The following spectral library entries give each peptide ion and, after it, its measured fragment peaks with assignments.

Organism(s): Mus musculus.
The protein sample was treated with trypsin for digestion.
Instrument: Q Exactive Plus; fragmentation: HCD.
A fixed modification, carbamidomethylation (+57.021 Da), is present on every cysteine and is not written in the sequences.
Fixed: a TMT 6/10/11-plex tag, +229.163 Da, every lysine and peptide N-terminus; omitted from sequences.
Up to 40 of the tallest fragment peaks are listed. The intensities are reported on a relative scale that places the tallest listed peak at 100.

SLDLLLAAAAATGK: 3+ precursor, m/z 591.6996
110.071	8	?
115.086	5	internal-AA-CO
120.081	8	?
136.075	34	?
143.081	11	internal-AA
169.096	3	?
185.128	5	internal-LA
214.118	8	internal-AAA
230.169	30	cleaved tag
248.180	11	?
256.165	3	internal-LAA
294.188	6	y4-H2O 2+
329.703	3	y5-H2O 2+
343.253	3	?
376.274	29	y1
386.243	24	?
433.296	57	y2
442.785	53	?
478.303	33	?
505.317	13	?
513.822	11	?
534.343	39	y3
545.311	24	b3
549.340	3	y10-H2O 2+
587.370	6	y4-H2O
604.384	11	?
605.381	31	y4
651.357	3	?
658.395	53	b4
676.416	17	y5
721.387	6	?
722.392	9	?
743.479	2	a5
747.454	7	y6
771.478	100	b5
834.471	7	?
835.474	10	?
884.562	16	b6
955.599	5	b7
1026.632	3	b8
Posterior probability: 0.99

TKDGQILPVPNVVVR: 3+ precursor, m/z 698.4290
110.071	9	?
120.081	4	?
136.075	7	?
169.133	13	internal-PV-CO
175.118	30	y1
197.128	7	internal-PV
212.102	21	internal-PN
230.169	36	cleaved tag
248.180	9	?
311.170	23	internal-VPN
342.212	7	y6 2+
366.261	5	?
376.274	10	?
402.253	55	b3 2+
410.238	13	internal-VPNV
430.765	9	b4 2+
439.278	7	?
480.796	42	?
494.292	9	?
494.793	100	b5 2+
537.338	45	?
550.839	9	?
551.335	61	b6 2+
593.879	11	?
607.877	55	b7 2+
656.403	4	b8 2+
666.386	5	y6-NH3
666.436	11	?
683.417	42	y6
705.936	15	b9 2+
879.537	79	y8
960.580	5	a5
968.075	6	?
968.578	13	?
988.578	10	b5
992.621	14	y9
1101.665	5	b6
1105.702	5	y10
1214.749	7	b7
1290.785	10	y12
Posterior probability: 0.99